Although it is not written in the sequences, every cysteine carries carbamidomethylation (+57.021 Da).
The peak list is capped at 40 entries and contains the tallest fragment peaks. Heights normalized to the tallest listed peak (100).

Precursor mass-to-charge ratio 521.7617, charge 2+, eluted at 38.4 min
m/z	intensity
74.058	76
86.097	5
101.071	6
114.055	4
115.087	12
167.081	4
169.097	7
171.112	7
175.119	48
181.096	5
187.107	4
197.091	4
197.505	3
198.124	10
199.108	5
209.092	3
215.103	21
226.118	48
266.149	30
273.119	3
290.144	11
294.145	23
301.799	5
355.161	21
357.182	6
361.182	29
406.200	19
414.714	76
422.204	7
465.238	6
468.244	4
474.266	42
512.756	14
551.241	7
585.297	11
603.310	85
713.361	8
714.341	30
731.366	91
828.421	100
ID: [Acetyl]-ATPQELADR (confidence 0.99)
Elemental formula: C43H71N13O17
Calculated monoisotopic mass: 1041.5091 Da
Matched intensity: 84%
Backbone bonds with an ion: 8 of 8
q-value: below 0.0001
Order not shown by the fragments: none
Fragment matches: {"86.097": "imm L/I", "101.071": "imm Q", "114.055": "b1", "171.112": "TP-CO internal", "175.119": "y1", "181.096": "TP-H2O internal", "187.107": "a2", "197.091": "b2-H2O", "198.124": "PQ-CO internal", "199.108": "TP internal", "215.103": "b2", "226.118": "PQ internal", "273.119": "y2-NH3", "290.144": "y2", "294.145": "b3-H2O", "355.161": "PQE internal", "357.182": "y6-H2O++", "361.182": "y3", "406.200": "y7-NH3++", "414.714": "y7++", "422.204": "b4-H2O", "465.238": "y8++", "468.244": "PQEL internal", "474.266": "y4", "512.756": "p-H2O++", "551.241": "b5-H2O", "585.297": "y5-H2O", "603.310": "y5", "713.361": "y6-H2O", "714.341": "y6-NH3", "731.366": "y6", "828.421": "y7"}

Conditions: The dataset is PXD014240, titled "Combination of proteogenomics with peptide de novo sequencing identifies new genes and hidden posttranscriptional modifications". Sample source (organism): Sordaria macrospora. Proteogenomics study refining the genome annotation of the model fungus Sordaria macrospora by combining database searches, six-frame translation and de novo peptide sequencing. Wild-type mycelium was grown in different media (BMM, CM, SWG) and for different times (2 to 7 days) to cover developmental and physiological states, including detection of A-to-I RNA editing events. Conditions of this sample: strain: R19027 (wild type); genotype: wild type; genome: PRJNA391581; material: mycelium; time: 7 days; medium: BMM liquid medium; method: trypsin digestion, pH 8. For digestion, trypsin was used.